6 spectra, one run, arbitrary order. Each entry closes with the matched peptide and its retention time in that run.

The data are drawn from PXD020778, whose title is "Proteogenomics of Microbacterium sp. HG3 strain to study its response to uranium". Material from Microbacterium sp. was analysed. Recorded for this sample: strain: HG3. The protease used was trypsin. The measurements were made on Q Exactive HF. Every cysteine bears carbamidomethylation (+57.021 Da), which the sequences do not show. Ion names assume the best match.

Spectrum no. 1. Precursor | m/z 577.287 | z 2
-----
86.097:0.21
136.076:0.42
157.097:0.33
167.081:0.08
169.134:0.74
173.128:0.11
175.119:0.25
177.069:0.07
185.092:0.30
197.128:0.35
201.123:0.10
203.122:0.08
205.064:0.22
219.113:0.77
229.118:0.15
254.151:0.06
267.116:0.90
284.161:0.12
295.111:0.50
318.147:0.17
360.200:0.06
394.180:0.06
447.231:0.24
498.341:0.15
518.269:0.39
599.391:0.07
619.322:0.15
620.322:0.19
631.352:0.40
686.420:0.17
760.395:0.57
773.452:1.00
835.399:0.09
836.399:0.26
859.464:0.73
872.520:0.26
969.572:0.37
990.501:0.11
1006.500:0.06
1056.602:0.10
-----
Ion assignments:
175.119	y1
360.200	y3
447.231	y4
518.269	y5
631.352	y6
760.395	y7
859.464	y8
990.501	y9
295.111	b2
394.180	b3
267.116	a2
201.123	internal-VE-CO
229.118	internal-VE
86.097	L/I immonium
136.076	Y immonium
Candidates, best first:
1) YMVELASGQR [0.99]
RT (min): 37.8

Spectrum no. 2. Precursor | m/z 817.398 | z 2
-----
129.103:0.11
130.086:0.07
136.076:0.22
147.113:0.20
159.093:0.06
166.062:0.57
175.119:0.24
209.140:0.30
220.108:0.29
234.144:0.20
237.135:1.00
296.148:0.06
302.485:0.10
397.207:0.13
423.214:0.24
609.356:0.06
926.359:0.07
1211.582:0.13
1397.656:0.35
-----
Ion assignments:
147.113	y1
234.144	y2
397.207	y3
609.356	y5
1211.582	y11
1397.656	y12
237.135	b2
423.214	b3
926.359	b8
129.103	y1-H2O
130.086	y1-NH3
209.140	a2
136.076	Y immonium
159.093	W immonium
Candidates, best first:
1) VHWSDDDAVLVYSK [0.99]
RT (min): 53.6

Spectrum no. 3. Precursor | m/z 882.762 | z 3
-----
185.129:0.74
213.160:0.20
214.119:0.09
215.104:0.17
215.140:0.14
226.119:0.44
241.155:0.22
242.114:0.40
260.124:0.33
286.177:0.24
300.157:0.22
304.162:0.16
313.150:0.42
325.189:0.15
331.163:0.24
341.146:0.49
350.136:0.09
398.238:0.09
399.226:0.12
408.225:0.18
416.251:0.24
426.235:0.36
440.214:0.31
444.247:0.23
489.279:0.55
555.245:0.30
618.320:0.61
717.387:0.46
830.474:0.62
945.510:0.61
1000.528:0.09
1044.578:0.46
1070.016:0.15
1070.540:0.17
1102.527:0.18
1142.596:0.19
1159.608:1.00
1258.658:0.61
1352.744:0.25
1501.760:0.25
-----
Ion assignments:
304.162	y2
489.279	y4
618.320	y5
717.387	y6
830.474	y7
945.510	y8
1044.578	y9
1159.608	y10
1258.658	y11
1501.760	y13
185.129	b2
286.177	b3
444.247	b5
325.189	b4-H2O
426.235	b5-H2O
416.251	a5
213.160	internal-LV
215.104	internal-DV
215.140	internal-LT
226.119	internal-PQ
242.114	internal-TGT-H2O
260.124	internal-TGT
341.146	internal-PQD
399.226	internal-LVEG
440.214	internal-PQDV
555.245	internal-PQDVD
Candidates, best first:
1) ALTGTPQDVDM[Oxidation]GWVDVDLVEGKER [0.99]
RT (min): 78.4

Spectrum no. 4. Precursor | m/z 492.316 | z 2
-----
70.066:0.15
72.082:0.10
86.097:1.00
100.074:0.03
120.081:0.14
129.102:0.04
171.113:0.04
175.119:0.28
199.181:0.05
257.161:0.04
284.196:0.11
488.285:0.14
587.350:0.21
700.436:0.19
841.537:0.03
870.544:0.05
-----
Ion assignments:
175.119	y1
488.285	y4
587.350	y5
700.436	y6
870.544	y8
171.113	b2
284.196	b3
72.082	V immonium
86.097	L/I immonium
Candidates, best first:
1) LGILVALER [0.98]
RT (min): 75.9

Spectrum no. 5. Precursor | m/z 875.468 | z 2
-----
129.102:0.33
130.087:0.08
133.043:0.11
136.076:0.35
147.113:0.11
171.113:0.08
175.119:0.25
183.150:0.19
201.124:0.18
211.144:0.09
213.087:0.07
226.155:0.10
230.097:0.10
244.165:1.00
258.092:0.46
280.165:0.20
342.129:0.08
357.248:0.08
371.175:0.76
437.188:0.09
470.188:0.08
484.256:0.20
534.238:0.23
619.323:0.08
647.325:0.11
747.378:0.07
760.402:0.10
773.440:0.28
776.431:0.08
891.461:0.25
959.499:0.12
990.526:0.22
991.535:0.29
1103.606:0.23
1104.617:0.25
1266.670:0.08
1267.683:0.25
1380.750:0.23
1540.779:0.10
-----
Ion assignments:
147.113	y1
244.165	y2
357.248	y3
776.431	y8
891.461	y9
990.526	y10
1103.606	y11
1266.670	y12
211.144	b2
371.175	b3
484.256	b4
647.325	b5
760.402	b6
129.102	y1-H2O
130.087	y1-NH3
226.155	y2-H2O
183.150	a2
619.323	a5
230.097	internal-PC-CO
258.092	internal-PC
437.188	internal-CLY
534.238	internal-PCLY
133.043	C(cam) immonium
136.076	Y immonium
1104.617	y11 M+1
Candidates, best first:
1) LPCLYLVDSGGAFLPK [0.99]
RT (min): 99.6

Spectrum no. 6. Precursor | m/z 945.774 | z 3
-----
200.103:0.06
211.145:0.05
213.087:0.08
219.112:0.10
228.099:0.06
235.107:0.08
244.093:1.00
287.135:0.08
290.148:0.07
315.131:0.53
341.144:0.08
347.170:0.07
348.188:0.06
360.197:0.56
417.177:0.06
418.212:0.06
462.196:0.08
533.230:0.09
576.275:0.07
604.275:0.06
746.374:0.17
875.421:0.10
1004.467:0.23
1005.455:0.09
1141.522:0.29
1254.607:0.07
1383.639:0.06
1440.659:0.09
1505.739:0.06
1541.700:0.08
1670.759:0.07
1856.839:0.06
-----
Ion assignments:
360.197	y3
576.275	y5
746.374	y7
875.421	y8
1004.467	y9
1141.522	y10
1254.607	y11
1383.639	y12
1440.659	y13
1541.700	y14
1670.759	y15
1856.839	y17
244.093	b3
315.131	b4
462.196	b5
533.230	b6
604.275	b7
287.135	a4
200.103	internal-AGA
219.112	internal-AF
235.107	internal-AY
290.148	internal-AFA
347.170	internal-AGAF
Candidates, best first:
1) DAGAFAAYLVDAETGELHEEGLTDGQR [0.99]
RT (min): 104.2